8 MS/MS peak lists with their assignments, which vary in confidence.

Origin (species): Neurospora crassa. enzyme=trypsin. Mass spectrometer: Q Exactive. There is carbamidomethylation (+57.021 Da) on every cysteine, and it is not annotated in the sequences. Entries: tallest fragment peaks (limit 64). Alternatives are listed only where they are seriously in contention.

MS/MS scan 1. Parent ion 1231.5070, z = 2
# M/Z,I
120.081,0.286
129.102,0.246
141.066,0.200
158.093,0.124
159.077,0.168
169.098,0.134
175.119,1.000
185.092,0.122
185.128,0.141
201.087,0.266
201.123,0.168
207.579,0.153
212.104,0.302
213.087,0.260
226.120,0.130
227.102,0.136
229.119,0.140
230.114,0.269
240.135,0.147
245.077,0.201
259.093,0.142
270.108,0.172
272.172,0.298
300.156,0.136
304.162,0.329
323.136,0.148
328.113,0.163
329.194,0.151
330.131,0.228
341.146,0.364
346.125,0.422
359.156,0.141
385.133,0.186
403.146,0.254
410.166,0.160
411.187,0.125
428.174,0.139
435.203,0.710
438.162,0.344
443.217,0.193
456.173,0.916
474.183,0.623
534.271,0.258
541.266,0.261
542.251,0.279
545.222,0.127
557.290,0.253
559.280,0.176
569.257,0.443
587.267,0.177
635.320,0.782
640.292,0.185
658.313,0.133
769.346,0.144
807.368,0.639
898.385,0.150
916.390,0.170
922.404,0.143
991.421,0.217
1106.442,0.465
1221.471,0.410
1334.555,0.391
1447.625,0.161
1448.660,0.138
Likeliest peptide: AGTEDIAEEILDDS[+79.9663]DGDTVMER at M+1
Certainty: 99%
Calculated monoisotopic mass: 2459.9887 Da
From protein: Nuclear condensin complex subunit 3 (NCU06216, Q7SBA7)
Protein's organism: Neurospora crassa
Interpreted peaks: {"y1": 175.119, "b5-H2O": 456.173, "y5": 635.320, "y3": 435.203, "y7": 807.368, "b5": 474.183, "y10-H3PO4": 1106.442, "b6-H2O": 569.257, "int(TED)": 346.125, "y11-H3PO4": 1221.471, "y12-H3PO4": 1334.555, "b4-H2O": 341.146, "y2": 304.162, "b3-H2O": 212.104, "b3": 230.114, "int(AE)": 201.087, "y4": 534.271, "int(GTED)": 403.146, "int(AEE)": 330.131, "y9-H3PO4": 991.421, "int(ED)": 245.077, "int(GT-H2O)": 141.066, "int(IAEE)": 443.217, "b7-H2O": 640.292, "b6": 587.267, "b9": 916.390, "int(GT)": 159.077, "int(TV)": 201.123, "int(TED-H2O)": 328.113, "b9-H2O": 898.385, "int(EE)": 259.093, "int(IA)": 185.128, "b4": 359.156, "int(DI)": 229.119, "int(DIA)": 300.156, "y1-NH3": 158.093}

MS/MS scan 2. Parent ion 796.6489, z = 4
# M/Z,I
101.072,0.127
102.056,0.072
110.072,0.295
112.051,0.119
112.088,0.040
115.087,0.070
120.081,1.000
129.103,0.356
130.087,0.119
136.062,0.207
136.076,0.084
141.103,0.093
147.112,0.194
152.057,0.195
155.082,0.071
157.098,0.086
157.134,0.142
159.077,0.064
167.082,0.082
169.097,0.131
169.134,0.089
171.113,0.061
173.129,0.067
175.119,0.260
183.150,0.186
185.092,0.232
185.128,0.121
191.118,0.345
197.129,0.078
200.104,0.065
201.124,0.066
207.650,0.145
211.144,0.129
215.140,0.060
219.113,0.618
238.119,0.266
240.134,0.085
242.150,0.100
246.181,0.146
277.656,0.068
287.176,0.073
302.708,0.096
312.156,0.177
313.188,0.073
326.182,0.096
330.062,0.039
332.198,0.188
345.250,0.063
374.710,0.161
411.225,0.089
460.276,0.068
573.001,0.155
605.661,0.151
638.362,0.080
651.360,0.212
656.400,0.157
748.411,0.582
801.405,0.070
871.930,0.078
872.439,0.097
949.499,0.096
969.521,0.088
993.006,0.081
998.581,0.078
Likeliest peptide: SPSPAAELDVTEIQHLHS[+79.9663]SQILPPHIER at M+2
Certainty: 50%
Other candidates: SPSPAAELDVTEIQHLHSS[+79.9663]QILPPHIER at M+2 (prob. 30%)
Interpreted peaks under the best match: {"y6": 748.411, "imm. H": 110.072, "y1": 175.119, "b2": 185.092, "y5": 651.360, "y6++": 374.710, "imm. Q": 101.072, "y14++": 872.439, "y5++": 326.182, "a2": 157.098, "int(PAA)": 240.134, "b2-H2O": 167.082, "y16++": 993.006, "imm. E": 102.056, "y4++": 277.656, "imm. R-NH3": 112.088}

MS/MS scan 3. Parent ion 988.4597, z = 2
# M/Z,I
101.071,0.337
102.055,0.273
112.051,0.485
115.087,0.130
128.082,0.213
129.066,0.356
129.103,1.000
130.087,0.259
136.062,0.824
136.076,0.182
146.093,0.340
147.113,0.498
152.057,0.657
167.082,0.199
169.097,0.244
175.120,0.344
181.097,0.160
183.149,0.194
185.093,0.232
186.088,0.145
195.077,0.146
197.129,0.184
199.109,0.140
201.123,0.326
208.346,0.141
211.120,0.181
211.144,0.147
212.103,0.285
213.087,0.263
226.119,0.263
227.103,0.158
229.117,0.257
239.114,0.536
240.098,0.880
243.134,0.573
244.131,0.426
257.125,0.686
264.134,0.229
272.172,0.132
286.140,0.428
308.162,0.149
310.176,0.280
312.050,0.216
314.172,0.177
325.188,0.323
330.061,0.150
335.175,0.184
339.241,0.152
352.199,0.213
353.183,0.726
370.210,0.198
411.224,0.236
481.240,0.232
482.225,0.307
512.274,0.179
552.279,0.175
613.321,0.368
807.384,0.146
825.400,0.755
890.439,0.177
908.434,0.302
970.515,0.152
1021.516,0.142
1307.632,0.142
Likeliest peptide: QQLEAGQTLT[+79.9663]PDTTTYK at M+1
Certainty: 98%
Calculated monoisotopic mass: 1973.8983 Da
From protein: Glutamate-rich WD repeat-containing protein 1 (NCU09521, Q7S1P4)
Protein's organism: Neurospora crassa
Interpreted peaks: {"y1-H2O": 129.103, "b2-NH3": 240.098, "y7": 825.400, "b3-NH3": 353.183, "b2": 257.125, "b2-H2O": 239.114, "y1": 147.113, "y5": 613.321, "a1": 101.071, "b4-NH3": 482.225, "y8-H3PO4": 908.434, "y2": 310.176, "imm. E": 102.055, "y1-NH3": 130.087, "y3": 411.224, "b4-H2O": 481.240, "b3-H2O": 352.199, "b3": 370.210, "imm. Y": 136.076, "y4": 512.274, "int(LEA)": 314.172, "b5-H2O": 552.279, "y7-H2O": 807.384, "y9-H3PO4": 1021.516}

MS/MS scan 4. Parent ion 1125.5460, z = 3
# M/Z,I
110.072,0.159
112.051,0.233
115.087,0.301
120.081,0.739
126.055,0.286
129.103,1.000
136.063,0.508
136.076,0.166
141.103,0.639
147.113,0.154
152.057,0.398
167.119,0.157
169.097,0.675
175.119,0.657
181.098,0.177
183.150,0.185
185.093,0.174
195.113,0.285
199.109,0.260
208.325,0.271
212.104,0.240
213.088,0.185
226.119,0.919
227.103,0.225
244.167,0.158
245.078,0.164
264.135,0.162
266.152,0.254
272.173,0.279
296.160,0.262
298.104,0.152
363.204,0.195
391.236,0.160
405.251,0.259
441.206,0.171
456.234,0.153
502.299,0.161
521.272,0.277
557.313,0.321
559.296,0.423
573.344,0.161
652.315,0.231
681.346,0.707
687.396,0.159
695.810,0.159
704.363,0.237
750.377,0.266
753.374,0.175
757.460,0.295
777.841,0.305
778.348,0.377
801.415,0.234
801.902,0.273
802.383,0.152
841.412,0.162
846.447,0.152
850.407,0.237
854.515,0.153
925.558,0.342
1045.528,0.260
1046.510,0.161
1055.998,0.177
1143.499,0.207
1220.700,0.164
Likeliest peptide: APPPPLPALAPPTPQMPPPPVS[+79.9663]PPTS[+79.9663]PGASHGR at M+1
Certainty: 85%
Calculated monoisotopic mass: 3372.6131 Da
From protein: SH3 domain-containing protein (NCU07012, Q7S8D4)
Protein's organism: Neurospora crassa
Interpreted peaks: {"int(PGA)": 226.119, "y7": 681.346, "b2": 169.097, "y1": 175.119, "a2": 141.103, "b10": 925.558, "int(PPTPQ)": 521.272, "y8-H3PO4": 750.377, "int(PPT)": 296.160, "y11-H3PO4": 1045.528, "int(PPPL)": 405.251, "b3": 266.152, "y17-H3PO4++": 850.407, "int(PPTPQM)": 652.315, "y11": 1143.499, "b4": 363.204, "b13": 1220.700, "y5++": 264.135, "b6": 573.344, "int(PPPV)": 391.236, "imm. H": 110.072, "b9": 854.515, "y4": 456.234}

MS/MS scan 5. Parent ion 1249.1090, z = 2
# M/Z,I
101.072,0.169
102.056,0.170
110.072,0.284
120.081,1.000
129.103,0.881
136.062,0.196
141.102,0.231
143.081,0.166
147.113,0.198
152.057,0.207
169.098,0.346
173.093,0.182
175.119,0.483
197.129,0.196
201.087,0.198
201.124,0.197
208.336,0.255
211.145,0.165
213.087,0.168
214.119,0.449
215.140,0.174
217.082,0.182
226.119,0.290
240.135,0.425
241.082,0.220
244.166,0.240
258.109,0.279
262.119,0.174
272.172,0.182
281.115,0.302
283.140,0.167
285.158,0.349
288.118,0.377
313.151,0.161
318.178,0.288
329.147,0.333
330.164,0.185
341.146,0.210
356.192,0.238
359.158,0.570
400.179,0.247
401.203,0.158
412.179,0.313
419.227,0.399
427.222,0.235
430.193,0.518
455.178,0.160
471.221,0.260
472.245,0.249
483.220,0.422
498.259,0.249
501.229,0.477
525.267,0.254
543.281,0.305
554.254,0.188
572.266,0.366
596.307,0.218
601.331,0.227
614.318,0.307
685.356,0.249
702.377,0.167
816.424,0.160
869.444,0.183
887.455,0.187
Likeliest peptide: ITDAAAAAVNDVTNALANTS[+79.9663]LTGNK at M+1
Certainty: 85%
Other candidates: ITDAAAAAVNDVTNALANT[+79.9663]SLTGNK at M+1 (prob. 10%)
Calculated monoisotopic mass: 2495.1905 Da
From protein: Grp1p (NCU07735, Q7S8Q6)
Protein's organism: Neurospora crassa
Interpreted peaks under the best match: {"y1-H2O": 129.103, "int(TDAA)": 359.158, "int(NDVT)": 430.193, "int(AAA)": 214.119, "y4": 419.227, "int(TDA)": 288.118, "int(AVN)": 285.158, "int(VND)": 329.147, "b7": 614.318, "b6": 543.281, "y3": 318.178, "int(DAA)": 258.109, "b6-H2O": 525.267, "b8": 685.356, "b5": 472.245, "int(AAVN)": 356.192, "y6-H3PO4": 601.331, "b7-H2O": 596.307, "y1": 147.113, "b2-H2O": 197.129, "y9-H3PO4": 887.455, "b3": 330.164, "b2": 215.140, "y7-H3PO4": 702.377, "y8-H3PO4": 816.424, "b4": 401.203}

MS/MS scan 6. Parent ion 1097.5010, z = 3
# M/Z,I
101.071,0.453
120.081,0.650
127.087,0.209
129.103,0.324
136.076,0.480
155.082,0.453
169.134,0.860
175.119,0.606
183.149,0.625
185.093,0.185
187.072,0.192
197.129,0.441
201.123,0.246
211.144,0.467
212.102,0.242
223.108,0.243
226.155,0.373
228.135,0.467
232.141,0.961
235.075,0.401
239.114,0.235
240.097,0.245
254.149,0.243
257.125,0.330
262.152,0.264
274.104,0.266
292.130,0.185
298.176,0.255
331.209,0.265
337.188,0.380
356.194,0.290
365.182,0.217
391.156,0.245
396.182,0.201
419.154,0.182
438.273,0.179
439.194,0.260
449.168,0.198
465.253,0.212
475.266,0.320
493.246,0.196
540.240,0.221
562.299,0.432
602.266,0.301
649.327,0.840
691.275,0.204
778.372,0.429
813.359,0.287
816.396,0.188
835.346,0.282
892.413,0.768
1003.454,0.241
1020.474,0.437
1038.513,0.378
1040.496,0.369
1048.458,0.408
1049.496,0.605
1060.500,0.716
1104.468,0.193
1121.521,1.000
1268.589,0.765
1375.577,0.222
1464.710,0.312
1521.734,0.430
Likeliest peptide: ADSYQGS[+79.9663]PTQSPIVQQGPVFTQNESSGSVGR at M+2
Certainty: 70%
Other candidates: ADSYQGSPTQS[+79.9663]PIVQQGPVFTQNESSGSVGR at M+2 (prob. 20%)
From protein: Cell polarity protein (NCU00622, Q7SI30)
Protein's organism: Neurospora crassa
Interpreted peaks under the best match: {"y11": 1121.521, "y2": 232.141, "int(PV-CO)": 169.134, "y7": 649.327, "y9": 892.413, "y12": 1268.589, "imm. F": 120.081, "int(PI-CO)": 183.149, "y1": 175.119, "imm. Y": 136.076, "int(VQ)": 228.135, "int(PI)": 211.144, "int(GP)": 155.082, "imm. Q": 101.071, "int(PV)": 197.129, "y10": 1020.474, "y6": 562.299, "y15": 1521.734, "y8": 778.372, "int(QQ)": 257.125, "y5": 475.266, "y14": 1464.710, "int(VQQ)": 356.194, "b3": 274.104, "y3": 331.209, "int(SPI)": 298.176, "int(GPV)": 254.149, "y10-NH3": 1003.454, "int(GP-CO)": 127.087, "b7-H3PO4": 691.275, "b11-H3PO4": 1104.468, "b2": 187.072, "y16-H2O++": 816.396, "int(YQ)": 292.130, "int(SP)": 185.093, "b4-H2O": 419.154, "int(PIVQ)": 438.273}

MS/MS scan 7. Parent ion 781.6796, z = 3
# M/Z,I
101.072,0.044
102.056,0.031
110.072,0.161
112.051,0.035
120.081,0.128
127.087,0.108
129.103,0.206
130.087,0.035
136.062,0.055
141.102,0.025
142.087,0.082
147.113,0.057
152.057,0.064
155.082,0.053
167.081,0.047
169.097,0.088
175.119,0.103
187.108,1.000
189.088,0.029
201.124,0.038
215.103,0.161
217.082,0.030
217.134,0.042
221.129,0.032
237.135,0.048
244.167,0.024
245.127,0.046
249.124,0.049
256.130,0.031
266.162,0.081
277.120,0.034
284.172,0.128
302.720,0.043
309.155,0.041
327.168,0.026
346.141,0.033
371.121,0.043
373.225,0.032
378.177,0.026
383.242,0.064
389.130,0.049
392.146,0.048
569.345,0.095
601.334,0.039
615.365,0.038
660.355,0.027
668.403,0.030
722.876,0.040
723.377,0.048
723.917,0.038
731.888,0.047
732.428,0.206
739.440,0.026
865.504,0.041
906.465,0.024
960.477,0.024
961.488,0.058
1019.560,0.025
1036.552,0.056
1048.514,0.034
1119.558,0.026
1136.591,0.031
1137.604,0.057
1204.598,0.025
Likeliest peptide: DVGDDTFEDLTGNGS[+79.9663]AVSVVHK at M+1
Certainty: 85%
Calculated monoisotopic mass: 2341.0111 Da
From protein: non-specific serine/threonine protein kinase (dbf2, Q7SFS8)
Protein's organism: Neurospora crassa
Interpreted peaks: {"a2": 187.108, "y1-H2O": 129.103, "b2": 215.103, "imm. H": 110.072, "y2": 284.172, "imm. F": 120.081, "y5": 569.345, "y2-H2O": 266.162, "y3": 383.242, "y12-H3PO4": 1137.604, "y1": 147.113, "y11-H3PO4": 1036.552, "int(GDDT)": 389.130, "int(TF)": 249.124, "int(FED)": 392.146, "int(VH)": 237.135, "y9-H3PO4": 865.504, "y1-NH3": 130.087, "int(FE)": 277.120, "int(TF-CO)": 221.129, "imm. E": 102.056, "y6": 668.403, "int(DT)": 217.082, "int(DT-CO)": 189.088, "y7": 739.440}

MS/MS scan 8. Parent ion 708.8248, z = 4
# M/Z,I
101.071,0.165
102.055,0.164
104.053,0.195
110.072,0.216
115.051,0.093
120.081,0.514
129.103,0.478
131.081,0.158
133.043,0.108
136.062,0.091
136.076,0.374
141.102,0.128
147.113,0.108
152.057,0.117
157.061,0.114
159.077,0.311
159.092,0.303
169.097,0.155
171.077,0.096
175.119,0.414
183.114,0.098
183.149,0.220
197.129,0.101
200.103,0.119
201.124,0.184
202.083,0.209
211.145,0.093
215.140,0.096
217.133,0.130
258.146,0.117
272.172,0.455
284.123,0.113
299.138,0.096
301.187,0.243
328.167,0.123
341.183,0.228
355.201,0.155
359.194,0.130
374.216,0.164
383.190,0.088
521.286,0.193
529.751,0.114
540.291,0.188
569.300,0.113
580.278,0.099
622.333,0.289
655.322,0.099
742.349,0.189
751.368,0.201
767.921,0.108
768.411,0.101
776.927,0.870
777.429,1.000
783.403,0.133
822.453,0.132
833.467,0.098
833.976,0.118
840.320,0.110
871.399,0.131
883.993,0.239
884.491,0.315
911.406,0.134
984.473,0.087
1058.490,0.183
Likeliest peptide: KSGEGKPISIY[+79.9663]YGSNTGTCETFAQR at M+1
Certainty: 30%
Other candidates: KSGEGKPISIYY[+79.9663]GSNTGTCETFAQR at M+1 (prob. 30%); KSGEGKPISIYYGS[+79.9663]NTGTCETFAQR at M+1 (prob. 10%); KSGEGKPISIYYGSNT[+79.9663]GTCETFAQR at M+1 (prob. 5%)
Interpreted peaks under the best match: {"imm. F": 120.081, "y1": 175.119, "imm. Y": 136.076, "b9": 884.491, "y5": 622.333, "y6": 751.368, "y4": 521.286, "imm. Q": 101.071, "imm. E": 102.055, "y3": 374.216, "y7": 911.406, "b6-H2O": 569.300, "imm. C(cam)": 133.043}